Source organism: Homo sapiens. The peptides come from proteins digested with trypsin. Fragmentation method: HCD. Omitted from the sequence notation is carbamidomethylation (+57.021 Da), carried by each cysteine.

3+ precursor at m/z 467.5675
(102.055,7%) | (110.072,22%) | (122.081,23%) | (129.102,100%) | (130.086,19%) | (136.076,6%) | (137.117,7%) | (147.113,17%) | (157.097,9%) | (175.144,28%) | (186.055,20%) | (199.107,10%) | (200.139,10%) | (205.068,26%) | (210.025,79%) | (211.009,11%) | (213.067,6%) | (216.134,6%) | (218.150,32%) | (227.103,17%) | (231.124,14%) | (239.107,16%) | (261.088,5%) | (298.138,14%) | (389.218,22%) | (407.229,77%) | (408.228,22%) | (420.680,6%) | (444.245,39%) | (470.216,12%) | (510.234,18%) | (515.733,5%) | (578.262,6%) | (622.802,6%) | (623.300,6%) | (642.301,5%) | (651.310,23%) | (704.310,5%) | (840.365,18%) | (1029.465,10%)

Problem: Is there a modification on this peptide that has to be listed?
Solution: No modifications to list.

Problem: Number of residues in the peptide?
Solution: Number of residues: 12.

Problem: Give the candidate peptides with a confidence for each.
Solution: VGSKCCKHPEAK [confident, 99%]

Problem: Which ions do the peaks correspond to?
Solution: a2+ 129.10; y4+ 444.25; y2+ 218.15; y11++ 651.31; imm(H) 110.07; y1-NH3+ 130.09; y1+ 147.11; int. PEA 298.14; b8-H2O++ 470.22; y2-H2O+ 200.14; y8+ 1029.47; b2+ 157.10; imm(E) 102.06; a3+ 216.13; y10++ isotope 623.30; y10++ 622.80; y11-H2O++ 642.30

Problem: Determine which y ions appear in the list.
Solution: y1, y2, y4, y8, y10 and y11.

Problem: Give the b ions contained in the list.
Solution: b2.